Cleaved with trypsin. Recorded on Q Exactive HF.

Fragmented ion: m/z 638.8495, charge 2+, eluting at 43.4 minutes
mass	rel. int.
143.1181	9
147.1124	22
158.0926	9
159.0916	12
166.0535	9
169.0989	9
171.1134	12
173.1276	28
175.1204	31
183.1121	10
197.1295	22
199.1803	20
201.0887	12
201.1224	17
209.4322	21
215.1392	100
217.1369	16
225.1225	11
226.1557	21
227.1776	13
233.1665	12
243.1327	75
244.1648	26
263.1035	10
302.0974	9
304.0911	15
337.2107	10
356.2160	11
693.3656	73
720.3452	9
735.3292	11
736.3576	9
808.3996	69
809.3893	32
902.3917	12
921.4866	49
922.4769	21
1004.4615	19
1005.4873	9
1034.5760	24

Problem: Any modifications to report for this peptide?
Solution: None to report.

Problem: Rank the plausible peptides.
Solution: ELLLDGGYLQR (99%)

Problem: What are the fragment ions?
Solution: y1-NH3 at 158.0926, y1 at 175.1204, int LL-CO at 199.1803, a2 at 215.1392, b2-H2O at 225.1225, int LL at 227.1776, b2 at 243.1327, b3 at 356.2160, y6 at 693.3656, y7 at 808.3996, y8 at 921.4866, y9 at 1034.5760

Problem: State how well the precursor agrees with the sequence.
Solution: +1.7 ppm, based on a calculated m/z of 638.8484.

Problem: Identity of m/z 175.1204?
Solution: The annotation at m/z 175.1204 is y1, which stands for the last residue (R), charge 1+.

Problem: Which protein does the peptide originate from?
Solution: Radial spoke head protein 3 homolog (RSPH3, Q86UC2), residues 512 to 522.